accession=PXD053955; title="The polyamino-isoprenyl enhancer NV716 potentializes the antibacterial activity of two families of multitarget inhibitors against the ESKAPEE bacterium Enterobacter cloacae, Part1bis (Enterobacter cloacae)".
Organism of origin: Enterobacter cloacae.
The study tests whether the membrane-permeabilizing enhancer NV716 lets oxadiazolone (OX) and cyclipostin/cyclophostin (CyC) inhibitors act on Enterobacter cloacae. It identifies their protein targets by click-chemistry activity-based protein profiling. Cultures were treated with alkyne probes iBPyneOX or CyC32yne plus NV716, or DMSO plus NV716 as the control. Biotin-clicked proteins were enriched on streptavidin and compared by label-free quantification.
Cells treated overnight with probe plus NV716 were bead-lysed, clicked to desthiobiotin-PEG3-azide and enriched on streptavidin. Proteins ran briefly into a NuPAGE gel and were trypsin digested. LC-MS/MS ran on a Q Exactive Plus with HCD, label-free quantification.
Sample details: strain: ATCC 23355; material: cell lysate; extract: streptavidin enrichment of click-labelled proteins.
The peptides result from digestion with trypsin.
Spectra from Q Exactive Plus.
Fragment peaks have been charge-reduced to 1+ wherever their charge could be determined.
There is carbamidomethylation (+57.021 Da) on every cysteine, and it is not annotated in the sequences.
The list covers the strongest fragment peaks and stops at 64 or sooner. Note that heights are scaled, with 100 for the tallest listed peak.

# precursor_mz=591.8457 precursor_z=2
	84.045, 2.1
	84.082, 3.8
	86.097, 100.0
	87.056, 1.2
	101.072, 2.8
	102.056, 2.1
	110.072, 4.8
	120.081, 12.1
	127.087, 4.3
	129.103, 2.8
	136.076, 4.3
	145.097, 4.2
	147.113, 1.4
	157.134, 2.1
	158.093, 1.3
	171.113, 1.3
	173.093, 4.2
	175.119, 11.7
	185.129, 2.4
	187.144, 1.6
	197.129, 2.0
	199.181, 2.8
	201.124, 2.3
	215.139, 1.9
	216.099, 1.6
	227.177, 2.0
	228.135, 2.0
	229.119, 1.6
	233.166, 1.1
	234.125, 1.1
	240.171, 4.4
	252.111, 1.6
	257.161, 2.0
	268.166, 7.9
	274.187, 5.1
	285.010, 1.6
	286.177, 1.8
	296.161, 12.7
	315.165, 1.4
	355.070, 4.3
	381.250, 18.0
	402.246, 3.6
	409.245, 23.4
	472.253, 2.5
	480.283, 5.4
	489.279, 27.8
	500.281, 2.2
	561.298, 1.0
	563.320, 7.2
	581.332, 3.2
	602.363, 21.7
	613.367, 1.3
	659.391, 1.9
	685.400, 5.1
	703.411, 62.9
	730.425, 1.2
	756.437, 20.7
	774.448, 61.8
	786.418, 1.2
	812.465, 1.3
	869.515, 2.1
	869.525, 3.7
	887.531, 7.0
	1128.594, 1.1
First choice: (-17.03)-QALLATISQVR - confident
Modified residues: cyclisation to pyroglutamate on the N-terminus
Chemical formula: C52H91N15O16
Monoisotopic mass: 1181.6768 Da
Share of listed intensity explained: 87%
Bonds covered: 8 of 10
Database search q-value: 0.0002
Protein: Tar ligand binding domain-containing protein (HWQ14_16170, A0A7H8UGV2)
Position in protein: 256-266
Measured neutral mass: 1181.677 Da
Residues the ladder does not order: Q1-L3
Fragment annotation: 84.045 a1, 86.097 immonium L/I, 101.072 immonium Q, 145.097 int AT-CO, 157.134 int AL-CO, 158.093 y1-NH3, 173.093 int AT, 175.119 y1, 185.129 int AL, 187.144 int TI-CO, 197.129 int TI-H2O, 199.181 int LL-CO, 201.124 int IS, 215.139 int TI, 216.099 int SQ, 227.177 int LL, 228.135 int QV, 257.161 y2-NH3, 268.166 a3, 274.187 y2, 286.177 int LAT, 296.161 b3, 315.165 int SQV, 381.250 a4, 402.246 y3, 409.245 b4, 472.253 y4-NH3, 480.283 b5, 489.279 y4, 563.320 b6-H2O, 581.332 b6, 602.363 y5, 685.400 y6-H2O, 703.411 y6, 756.437 y7-H2O, 774.448 y7, 869.525 y8-H2O, 887.531 y8